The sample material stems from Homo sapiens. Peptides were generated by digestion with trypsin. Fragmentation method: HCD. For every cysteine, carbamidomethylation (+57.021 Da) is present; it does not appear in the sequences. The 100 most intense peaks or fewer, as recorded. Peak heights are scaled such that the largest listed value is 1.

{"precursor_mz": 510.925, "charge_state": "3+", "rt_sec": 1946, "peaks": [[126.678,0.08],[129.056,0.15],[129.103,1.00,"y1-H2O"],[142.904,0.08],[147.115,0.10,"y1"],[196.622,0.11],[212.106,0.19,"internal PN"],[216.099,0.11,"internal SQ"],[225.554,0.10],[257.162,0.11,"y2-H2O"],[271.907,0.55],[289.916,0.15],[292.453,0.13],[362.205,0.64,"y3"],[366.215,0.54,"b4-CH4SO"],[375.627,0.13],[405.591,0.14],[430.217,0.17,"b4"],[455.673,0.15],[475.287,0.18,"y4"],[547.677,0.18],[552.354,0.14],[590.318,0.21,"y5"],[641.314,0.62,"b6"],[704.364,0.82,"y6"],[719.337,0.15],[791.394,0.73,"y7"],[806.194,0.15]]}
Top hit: KPGM(ox)PNVSNDLSQK
Confidence: firm, 99%
Mods: oxidation on M4
Calculated mass: 1529.7508 Da
Intensity explained: 69%
Backbone bonds with an ion: 8 of 13
Measured neutral mass: 1529.753 Da